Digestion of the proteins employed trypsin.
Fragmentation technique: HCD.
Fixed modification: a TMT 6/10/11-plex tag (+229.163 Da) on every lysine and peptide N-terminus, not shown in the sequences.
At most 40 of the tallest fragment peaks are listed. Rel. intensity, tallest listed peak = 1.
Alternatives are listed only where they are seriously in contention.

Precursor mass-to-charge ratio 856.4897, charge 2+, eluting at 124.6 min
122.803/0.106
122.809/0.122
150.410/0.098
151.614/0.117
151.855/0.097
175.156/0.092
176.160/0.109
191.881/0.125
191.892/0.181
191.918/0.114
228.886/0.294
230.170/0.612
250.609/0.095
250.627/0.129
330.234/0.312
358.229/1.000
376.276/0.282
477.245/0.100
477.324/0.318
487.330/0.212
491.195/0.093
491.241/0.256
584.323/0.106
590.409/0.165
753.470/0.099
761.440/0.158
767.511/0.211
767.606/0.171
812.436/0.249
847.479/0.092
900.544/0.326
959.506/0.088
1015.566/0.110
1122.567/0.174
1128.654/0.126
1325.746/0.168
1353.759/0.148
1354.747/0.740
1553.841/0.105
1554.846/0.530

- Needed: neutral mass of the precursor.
  1710.965 Da, obtained as 2 × (m/z − 1.00728).

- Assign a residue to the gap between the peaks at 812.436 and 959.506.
  For a gap of 147.070, the match is phenylalanine (F), with residue mass 147.068.

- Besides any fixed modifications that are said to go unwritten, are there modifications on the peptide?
  None.

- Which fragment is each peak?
  376.276 -> y1, 477.324 -> y2, 590.409 -> y3, 753.470 -> y4, 900.544 -> y5, 1015.566 -> y6, 1128.654 -> y7, 1354.747 -> y9, 358.229 -> b1, 584.323 -> b3, 812.436 -> b5, 959.506 -> b6, 1122.567 -> b7, 330.234 -> a1, 847.479 -> parent-18(2+), 230.170 -> cleaved tag

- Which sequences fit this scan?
  QPELDFYITK
Conf.: 99%
Alternatives: nothing close

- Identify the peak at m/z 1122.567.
  m/z 1122.567 is labelled b7, which refers to the first 7 residues (QPELDFY), charge 1+.

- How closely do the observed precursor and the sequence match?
  Calculated m/z: 856.4872; error: +2.9 ppm.